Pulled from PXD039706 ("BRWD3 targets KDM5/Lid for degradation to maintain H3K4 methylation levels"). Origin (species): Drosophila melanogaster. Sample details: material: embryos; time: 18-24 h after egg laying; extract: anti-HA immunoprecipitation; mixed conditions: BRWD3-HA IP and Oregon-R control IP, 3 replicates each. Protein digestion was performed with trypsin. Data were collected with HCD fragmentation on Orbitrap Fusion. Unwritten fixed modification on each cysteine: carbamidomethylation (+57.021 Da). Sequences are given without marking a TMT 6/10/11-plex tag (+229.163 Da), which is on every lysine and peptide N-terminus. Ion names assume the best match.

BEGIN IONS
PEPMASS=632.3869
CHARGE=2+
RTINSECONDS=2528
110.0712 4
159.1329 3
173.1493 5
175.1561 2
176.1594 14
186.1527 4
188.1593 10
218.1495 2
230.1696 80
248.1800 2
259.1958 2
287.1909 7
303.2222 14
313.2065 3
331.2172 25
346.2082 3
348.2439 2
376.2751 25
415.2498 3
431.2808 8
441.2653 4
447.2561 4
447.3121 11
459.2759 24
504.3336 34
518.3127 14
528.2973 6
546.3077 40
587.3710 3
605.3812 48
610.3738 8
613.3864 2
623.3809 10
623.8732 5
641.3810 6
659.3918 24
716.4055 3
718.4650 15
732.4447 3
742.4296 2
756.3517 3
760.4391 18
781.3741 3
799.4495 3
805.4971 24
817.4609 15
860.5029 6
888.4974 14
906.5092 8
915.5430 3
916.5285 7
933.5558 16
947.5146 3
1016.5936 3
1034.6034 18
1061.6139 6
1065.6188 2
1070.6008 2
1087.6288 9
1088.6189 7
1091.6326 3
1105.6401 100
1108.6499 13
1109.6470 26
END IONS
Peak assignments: y1 376.2751 | y2 447.3121 | y3 504.3336 | y4 605.3812 | y5 718.4650 | y6 805.4971 | y7 933.5558 | b1 331.2172 | b2 459.2759 | b3 546.3077 | b4 659.3918 | b5 760.4391 | b6 817.4609 | b7 888.4974 | y4-H2O 587.3710 | y7-H2O 915.5430 | y7-NH3 916.5285 | b2-H2O 441.2653 | b3-H2O 528.2973 | b4-H2O 641.3810 | b5-H2O 742.4296 | b6-H2O 799.4495 | a1 303.2222 | a2 431.2808 | a3 518.3127 | a5 732.4447 | a7 860.5029 | prec-H2O²⁺ 623.3809 | prec-NH3²⁺ 623.8732 | intact tag 230.1696
Suggested sequence: TQSITGAK
Confidence: very strong, 99%
Alternative assignments: nothing close
Molecular formula: C49[13C]8H100N12[15N]2O17
Theoretical neutral mass: 1262.7600 Da
Mass error: -0.6 ppm
Matched intensity: 63%
Bonds covered: 7 of 7
Protein: Female sterile (1) M3 (fs(1)M3, Q9W451)